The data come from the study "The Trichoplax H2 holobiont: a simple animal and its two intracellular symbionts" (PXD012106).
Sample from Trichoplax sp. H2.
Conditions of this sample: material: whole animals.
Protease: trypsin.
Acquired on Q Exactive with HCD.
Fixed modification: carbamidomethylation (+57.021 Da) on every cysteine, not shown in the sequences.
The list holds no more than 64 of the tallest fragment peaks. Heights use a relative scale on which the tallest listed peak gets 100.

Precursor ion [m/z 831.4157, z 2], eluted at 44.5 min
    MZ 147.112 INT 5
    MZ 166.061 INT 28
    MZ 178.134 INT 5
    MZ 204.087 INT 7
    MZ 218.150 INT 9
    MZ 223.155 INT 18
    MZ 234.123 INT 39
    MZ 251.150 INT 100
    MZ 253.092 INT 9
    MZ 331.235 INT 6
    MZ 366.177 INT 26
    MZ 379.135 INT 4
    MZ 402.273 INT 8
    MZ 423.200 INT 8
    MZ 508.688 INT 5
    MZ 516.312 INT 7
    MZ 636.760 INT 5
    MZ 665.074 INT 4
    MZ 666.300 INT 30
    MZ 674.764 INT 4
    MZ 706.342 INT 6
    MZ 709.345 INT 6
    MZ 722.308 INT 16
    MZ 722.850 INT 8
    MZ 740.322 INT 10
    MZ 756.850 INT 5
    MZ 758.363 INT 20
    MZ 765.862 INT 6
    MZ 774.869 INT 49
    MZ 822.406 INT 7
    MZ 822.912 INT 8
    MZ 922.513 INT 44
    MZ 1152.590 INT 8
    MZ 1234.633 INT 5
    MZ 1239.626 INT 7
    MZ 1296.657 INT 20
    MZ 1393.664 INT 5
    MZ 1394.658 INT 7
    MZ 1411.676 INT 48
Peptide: IHDGSTEPATHNALAK
ID confidence: 99%
Modifications: none
Calculated monoisotopic mass: 1660.8169 Da
Protein match: Clathrin heavy chain (TRIADDRAFT_51044, B3SAN9)
Location: 868-883
Peak labels: y1 +K at 147.112 | y2 +A at 218.150 | y3 +L at 331.235 | y4 +A at 402.273 | y5 +N at 516.312 | y9 at 922.513 | y11 +TE at 1152.590 | y12 +S at 1239.626 | y13 +G at 1296.657 | y14 +D at 1411.676 | y14++ at 706.342 | y15++ +H at 774.869 | b2 +IH at 251.150 | b3 +D at 366.177 | b4 +G at 423.200 | b7 +STE at 740.322 | b13++ at 666.300 | b14++ +L at 722.850 | b15++ +A at 758.363 | y14-H2O at 1393.664 | y14-NH3 at 1394.658 | y15-H2O++ at 765.862 | b7-H2O at 722.308 | a2 at 223.155 | precursor-H2O++ at 822.406 | precursor-NH3++ at 822.912 | int HD at 253.092